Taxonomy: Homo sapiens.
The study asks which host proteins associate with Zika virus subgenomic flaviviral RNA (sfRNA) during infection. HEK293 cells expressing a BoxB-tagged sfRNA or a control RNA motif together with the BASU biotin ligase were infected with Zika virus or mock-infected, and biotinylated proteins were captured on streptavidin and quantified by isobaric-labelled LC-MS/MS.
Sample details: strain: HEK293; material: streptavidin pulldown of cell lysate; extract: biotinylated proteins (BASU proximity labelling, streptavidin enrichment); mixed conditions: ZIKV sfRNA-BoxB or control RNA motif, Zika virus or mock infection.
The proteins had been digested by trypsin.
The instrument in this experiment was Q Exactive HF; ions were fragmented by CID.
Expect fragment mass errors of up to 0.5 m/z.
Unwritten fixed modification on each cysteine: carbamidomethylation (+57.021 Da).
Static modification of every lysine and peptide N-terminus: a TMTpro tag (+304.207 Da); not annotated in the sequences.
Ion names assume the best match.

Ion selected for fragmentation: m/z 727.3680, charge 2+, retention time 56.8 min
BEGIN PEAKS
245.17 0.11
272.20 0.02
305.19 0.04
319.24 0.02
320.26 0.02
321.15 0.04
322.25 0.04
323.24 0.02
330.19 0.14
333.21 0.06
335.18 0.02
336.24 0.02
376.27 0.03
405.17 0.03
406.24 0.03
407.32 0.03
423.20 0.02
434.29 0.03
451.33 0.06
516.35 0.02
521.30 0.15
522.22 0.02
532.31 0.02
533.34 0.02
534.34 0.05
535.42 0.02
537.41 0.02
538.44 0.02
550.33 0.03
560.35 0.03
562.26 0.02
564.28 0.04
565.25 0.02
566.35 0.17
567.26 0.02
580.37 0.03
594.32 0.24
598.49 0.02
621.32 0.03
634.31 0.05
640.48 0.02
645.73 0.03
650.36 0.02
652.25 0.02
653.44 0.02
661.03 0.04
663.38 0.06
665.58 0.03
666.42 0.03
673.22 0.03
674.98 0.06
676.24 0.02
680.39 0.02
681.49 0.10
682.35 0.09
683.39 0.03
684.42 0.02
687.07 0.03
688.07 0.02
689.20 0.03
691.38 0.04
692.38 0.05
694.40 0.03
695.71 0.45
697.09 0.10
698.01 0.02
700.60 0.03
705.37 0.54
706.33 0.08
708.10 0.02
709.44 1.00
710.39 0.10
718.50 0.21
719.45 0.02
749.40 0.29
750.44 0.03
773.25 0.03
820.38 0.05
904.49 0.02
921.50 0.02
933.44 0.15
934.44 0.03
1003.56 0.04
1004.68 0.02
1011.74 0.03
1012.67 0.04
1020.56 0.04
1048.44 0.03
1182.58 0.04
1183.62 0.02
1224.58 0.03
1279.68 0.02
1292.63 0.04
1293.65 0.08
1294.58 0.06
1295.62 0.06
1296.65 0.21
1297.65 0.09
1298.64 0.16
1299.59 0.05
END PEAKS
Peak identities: 272.20 is y2 +PR | 705.37 is y6 | 933.44 is y8 +ID | 1048.44 is y9 +D | 521.30 is b2 +TD | 749.40 is b4 +ID | 921.50 is b6 +AT | 1182.58 is b8 +CT | 1279.68 is b9 +P | 718.50 is p-H2O++ | 522.22 is b2 M+1 | 706.33 is y6 M+1 | 750.44 is b4 M+1 | 934.44 is y8 M+1 | 1183.62 is b8 M+1
Peptide candidates:
1. TDIDATCTPR, probability 99%
Modifications: only the fixed ones | Precursor error: +0.8 ppm | Matched intensity: 24% | Cleavages seen: 6 of 9 | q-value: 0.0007 | Source protein: Frataxin, mitochondrial (FXN, Q16595) | Position in protein: 44-53 | Observed mass: 1452.721 Da